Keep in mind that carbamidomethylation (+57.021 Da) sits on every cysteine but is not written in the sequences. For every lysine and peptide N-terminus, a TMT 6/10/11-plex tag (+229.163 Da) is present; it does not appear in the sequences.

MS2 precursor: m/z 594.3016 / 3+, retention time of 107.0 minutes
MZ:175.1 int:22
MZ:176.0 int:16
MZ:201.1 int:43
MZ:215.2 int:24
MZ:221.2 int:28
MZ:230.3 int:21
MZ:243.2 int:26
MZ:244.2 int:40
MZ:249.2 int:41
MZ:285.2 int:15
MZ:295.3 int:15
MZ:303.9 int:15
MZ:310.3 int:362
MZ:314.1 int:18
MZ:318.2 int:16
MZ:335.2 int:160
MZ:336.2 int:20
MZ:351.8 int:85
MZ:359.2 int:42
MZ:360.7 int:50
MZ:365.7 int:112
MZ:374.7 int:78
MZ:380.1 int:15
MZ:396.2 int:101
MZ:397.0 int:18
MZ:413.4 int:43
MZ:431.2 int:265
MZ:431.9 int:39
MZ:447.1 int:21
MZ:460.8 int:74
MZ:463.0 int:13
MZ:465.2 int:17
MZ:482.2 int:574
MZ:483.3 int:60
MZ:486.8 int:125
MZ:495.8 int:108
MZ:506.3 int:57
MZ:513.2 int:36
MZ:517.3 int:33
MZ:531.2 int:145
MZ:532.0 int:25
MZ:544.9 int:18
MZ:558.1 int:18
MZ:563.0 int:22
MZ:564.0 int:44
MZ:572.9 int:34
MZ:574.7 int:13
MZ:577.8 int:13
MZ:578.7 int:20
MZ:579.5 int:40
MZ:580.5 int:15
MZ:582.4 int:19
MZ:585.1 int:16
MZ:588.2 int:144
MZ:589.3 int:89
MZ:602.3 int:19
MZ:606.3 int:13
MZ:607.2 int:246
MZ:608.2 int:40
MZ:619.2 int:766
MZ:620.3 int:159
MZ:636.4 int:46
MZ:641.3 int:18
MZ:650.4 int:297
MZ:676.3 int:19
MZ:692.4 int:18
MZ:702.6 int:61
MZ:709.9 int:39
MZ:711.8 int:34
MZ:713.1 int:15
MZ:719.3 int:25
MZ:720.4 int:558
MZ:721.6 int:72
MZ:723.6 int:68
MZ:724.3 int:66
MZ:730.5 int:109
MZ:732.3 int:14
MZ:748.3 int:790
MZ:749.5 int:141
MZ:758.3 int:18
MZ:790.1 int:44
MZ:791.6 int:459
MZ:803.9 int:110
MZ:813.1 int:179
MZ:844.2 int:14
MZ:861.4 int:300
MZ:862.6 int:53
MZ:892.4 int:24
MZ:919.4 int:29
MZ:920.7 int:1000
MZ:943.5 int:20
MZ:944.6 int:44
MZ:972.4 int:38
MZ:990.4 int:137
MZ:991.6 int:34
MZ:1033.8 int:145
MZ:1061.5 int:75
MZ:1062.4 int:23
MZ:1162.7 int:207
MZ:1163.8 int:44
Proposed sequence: EFTLAEIEHFCR (almost certain)
Modified residues: only the fixed ones; Elemental formula: C77[13C]4H122N19[15N]O23S; From protein: Glycine--tRNA ligase 1 (PAPYR_6672, A0ABQ8UJW9)
Labelled peaks: {"y1": 175.1, "y2": 335.2, "y3": 482.2, "y4": 619.2, "y4++": 310.3, "y5": 748.3, "y6": 861.4, "y6++": 431.2, "y7": 990.4, "y7++": 495.8, "y8": 1061.5, "y8++": 531.2, "y11++": 711.8, "b1": 359.2, "b2": 506.3, "b3": 607.2, "b4": 720.4, "b5": 791.6, "b5++": 396.2, "b6": 920.7, "b6++": 460.8, "b7": 1033.8, "b7++": 517.3, "b8": 1162.7, "b9++": 650.4, "b11++": 803.9, "y7-H2O++": 486.8, "y3 isotope": 483.3, "b3 isotope": 608.2, "y4 isotope": 620.3, "b4 isotope": 721.6, "y8 isotope": 1062.4, "b8 isotope": 1163.8}

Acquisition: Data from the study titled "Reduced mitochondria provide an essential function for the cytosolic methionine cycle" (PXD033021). The sample was taken from Paratrimastix pyriformis. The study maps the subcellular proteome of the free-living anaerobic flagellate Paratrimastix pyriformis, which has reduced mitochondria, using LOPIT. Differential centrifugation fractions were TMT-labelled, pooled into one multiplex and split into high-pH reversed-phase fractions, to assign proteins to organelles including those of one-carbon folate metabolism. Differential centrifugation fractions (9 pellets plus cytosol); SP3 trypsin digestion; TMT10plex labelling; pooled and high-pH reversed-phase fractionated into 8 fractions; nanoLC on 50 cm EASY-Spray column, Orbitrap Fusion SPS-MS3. Experimental condition: material: cells; tmt channels: differential centrifugation subcellular fractions (LOPIT). Proteins were subjected to digestion with trypsin. Fragment spectra were generated by CID and measured on Orbitrap Fusion. The fragment scans are low resolution (about ±0.5 m/z).